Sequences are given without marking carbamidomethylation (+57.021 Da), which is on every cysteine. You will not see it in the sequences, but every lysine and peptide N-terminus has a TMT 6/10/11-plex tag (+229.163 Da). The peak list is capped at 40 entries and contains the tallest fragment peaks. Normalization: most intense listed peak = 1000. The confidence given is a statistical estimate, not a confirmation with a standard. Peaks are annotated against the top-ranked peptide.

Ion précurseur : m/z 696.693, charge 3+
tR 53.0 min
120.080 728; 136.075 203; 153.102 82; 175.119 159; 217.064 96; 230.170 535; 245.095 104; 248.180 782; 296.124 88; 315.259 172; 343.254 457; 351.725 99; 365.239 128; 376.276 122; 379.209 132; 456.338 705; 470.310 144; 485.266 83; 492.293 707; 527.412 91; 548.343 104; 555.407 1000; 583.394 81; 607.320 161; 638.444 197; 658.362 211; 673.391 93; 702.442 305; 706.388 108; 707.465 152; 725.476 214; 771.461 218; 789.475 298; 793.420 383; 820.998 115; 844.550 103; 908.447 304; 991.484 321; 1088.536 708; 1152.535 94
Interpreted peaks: 175.119 (y1), 379.209 (y3), 492.293 (y4), 607.320 (y5), 706.388 (y6), 793.420 (y7), 908.447 (y8), 1152.535 (y10), 343.254 (b1), 456.338 (b2), 555.407 (b3), 702.442 (b4), 789.475 (b5), 991.484 (y9-64), 1088.536 (y10-64), 638.444 (b4-64), 725.476 (b5-64), 771.461 (b5-18), 315.259 (a1), 527.412 (a3), 245.095 (internal-PM[Oxidation]), 120.080 (imm. F), 230.170 (intact tag)
Likeliest peptide: IIVM[Oxidation]SFPM[Oxidation]DSVDIGFR
Confidence: very high
PTMs: oxidation on M4 and oxidation on M8
Chemical formula: C91[13C]4H151N20[15N]O27S2
Monoisotopic mass: 2087.0634 Da
Bonds covered: 13 of 15
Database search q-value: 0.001
Protein's organism: Rattus norvegicus
Measured neutral mass: 2087.057 Da
Order not fixed by the main ion series: P7-M8, G14-F15

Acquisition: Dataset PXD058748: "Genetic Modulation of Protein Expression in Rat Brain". The analysed material came from Rattus norvegicus. Sample conditions: material: whole brain. Proteins were digested with trypsin. Spectra were recorded on Orbitrap Fusion using HCD fragmentation.